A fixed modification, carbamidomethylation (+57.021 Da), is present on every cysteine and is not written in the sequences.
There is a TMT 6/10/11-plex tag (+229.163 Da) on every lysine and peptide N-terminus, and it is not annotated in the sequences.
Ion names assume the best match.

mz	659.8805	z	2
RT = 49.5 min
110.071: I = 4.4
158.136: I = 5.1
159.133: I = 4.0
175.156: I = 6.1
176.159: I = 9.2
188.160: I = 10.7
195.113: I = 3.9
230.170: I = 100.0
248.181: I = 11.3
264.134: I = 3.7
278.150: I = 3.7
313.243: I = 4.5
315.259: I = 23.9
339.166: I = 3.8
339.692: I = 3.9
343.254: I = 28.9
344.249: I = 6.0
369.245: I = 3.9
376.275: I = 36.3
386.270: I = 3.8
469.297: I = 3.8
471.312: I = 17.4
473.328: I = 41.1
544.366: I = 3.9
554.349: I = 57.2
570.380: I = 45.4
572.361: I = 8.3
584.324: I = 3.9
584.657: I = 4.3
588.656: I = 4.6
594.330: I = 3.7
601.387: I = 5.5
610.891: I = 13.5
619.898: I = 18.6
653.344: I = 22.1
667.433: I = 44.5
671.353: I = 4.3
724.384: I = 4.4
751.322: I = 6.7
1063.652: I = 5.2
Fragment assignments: 376.275 = y1 | 473.328 = y2 | 570.380 = y3 | 667.433 = y4 | 343.254 = b1 | 471.312 = b2 | 554.349 = b3-H3PO4 | 315.259 = a1 | 610.891 = p-H3PO4 2+ | 195.113 = internal PP | 230.170 = intact tag
Shortlist:
  IQT(ph)PPPK (very strong)
Calculated mass: 1317.7463 Da
Precursor mass error: +0.1 ppm
Cleavages seen: 6 of 6
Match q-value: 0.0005
Protein's organism: Homo sapiens
Measured neutral mass: 1317.746 Da
Order taken from the database: none

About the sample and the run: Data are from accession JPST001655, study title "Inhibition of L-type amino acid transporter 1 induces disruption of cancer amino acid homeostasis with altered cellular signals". Source organism: Homo sapiens. Sample conditions: material: biliary tract cancer cells; strain: KKU-100; time: 30 min; extract: Fe(III)-IMAC phosphopeptide enrichment. For digestion, trypsin was used. These spectra were measured on Q Exactive.